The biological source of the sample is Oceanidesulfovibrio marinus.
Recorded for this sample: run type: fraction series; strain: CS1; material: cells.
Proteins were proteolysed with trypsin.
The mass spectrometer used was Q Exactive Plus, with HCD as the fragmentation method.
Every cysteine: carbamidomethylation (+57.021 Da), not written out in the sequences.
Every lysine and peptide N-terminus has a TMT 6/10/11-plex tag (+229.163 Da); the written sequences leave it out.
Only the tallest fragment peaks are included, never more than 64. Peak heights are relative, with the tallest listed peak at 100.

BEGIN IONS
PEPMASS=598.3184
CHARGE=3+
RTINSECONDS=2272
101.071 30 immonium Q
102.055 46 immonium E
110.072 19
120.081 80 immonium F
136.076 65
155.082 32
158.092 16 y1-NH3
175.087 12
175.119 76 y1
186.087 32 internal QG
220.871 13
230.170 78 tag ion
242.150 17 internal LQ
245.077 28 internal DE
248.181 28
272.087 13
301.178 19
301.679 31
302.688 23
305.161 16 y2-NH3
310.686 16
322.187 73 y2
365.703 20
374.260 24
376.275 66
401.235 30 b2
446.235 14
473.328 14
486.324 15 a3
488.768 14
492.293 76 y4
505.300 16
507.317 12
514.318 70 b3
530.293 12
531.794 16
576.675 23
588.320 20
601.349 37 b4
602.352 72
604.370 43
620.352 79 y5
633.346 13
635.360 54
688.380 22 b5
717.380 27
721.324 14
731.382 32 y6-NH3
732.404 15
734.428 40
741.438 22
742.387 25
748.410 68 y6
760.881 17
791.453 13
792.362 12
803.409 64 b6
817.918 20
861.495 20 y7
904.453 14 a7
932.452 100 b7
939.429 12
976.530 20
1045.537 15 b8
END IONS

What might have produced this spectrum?
NGISSDELQQGLFR
Confidence: high

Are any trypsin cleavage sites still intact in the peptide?
No site was missed.

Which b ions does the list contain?
b2, b3, b4, b5, b6, b7 and b8.